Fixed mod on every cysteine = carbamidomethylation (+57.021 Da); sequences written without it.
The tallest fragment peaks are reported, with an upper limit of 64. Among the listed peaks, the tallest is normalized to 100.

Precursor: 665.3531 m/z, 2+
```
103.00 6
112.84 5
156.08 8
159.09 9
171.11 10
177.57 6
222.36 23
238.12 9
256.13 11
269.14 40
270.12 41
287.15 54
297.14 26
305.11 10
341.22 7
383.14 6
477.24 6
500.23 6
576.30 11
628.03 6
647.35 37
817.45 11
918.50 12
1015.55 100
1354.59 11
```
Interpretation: QWPTGIAVSASGR
Estimated probability: 0.99
Mods: none | Precursor error: +6.0 ppm | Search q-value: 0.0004 | Protein match: Major royal jelly protein (SMACR_08521, A0A8S8ZCS8) | Residues: 58-70 | Neutral mass: 1328.692 Da
Annotated peaks:
y(5): 477.24
y(6): 576.30
y(7): 647.35
y(9): 817.45
y(10): 918.50
y(11): 1015.55
b(2)-18: 297.14
a(2): 287.15
internal GI: 171.11
internal PTG-18: 238.12
internal PTG: 256.13
imm(W): 159.09

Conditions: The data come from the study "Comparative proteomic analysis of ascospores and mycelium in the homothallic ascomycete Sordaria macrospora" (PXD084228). The biological material was derived from Sordaria macrospora. The study compares the proteomes of wild-type Sordaria macrospora sexual spores (ascospores) and vegetative mycelium to understand spore stress resistance. Three biological replicates per stage were analysed by label-free quantitative LC-MS after gel fractionation of each sample. Mycelium (liquid SWG, 4 days) or ascospores (solid SWG, 9-12 days) ground in liquid nitrogen, lysed; 12% SDS-PAGE lanes cut into 6 slices, in-gel digestion, C18 STAGE tips; nanoLC C18 on Q Exactive HF, data-dependent top-10 HCD. Conditions of this sample: genotype: wild type; medium: SWG medium. Proteins were subjected to digestion with trypsin. MS instrument: Q Exactive HF | fragmentation: HCD.